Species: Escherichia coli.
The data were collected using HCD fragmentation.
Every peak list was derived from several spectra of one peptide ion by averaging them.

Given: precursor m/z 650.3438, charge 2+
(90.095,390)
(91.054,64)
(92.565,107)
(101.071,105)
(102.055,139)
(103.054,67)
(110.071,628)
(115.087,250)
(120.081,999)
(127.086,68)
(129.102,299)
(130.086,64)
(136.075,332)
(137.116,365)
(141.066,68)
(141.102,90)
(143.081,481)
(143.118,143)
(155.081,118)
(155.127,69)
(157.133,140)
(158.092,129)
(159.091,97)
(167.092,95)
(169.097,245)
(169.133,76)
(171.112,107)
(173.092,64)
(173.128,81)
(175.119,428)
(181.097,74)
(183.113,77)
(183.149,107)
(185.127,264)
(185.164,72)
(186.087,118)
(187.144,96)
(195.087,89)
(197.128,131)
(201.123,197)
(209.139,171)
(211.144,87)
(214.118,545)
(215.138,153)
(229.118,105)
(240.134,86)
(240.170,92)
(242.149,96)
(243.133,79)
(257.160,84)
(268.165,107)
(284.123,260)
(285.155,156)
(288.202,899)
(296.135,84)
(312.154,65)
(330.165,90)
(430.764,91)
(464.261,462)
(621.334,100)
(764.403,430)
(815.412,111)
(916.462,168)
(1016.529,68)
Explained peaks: y1 175.119, y2 288.202, y5 621.334, y7 815.412, y8 916.462, b2 143.081, b3 214.118, b4 285.155, y1-NH3 158.092, a2 115.087, a4 257.160, int. AV-CO 143.118, int. GH-CO 167.092, int. AV 171.112, int. VT-CO 173.128, int. VT-H2O 183.113, int. GH 195.087, int. VT 201.123, int. DI 229.118, int. AAV 242.149, int. TGH 296.135, imm(H) 110.071, imm(F) 120.081
Possible peptides: {"AAAAVTGHFADIR": "very strong, 99%"}
Molecular formula: C57H90N18O17 | Calculated monoisotopic mass: 1298.6731 Da | Matched intensity: 50% | Bond coverage: 8 of 12 | Order taken from the database: G7-H8, F9-D11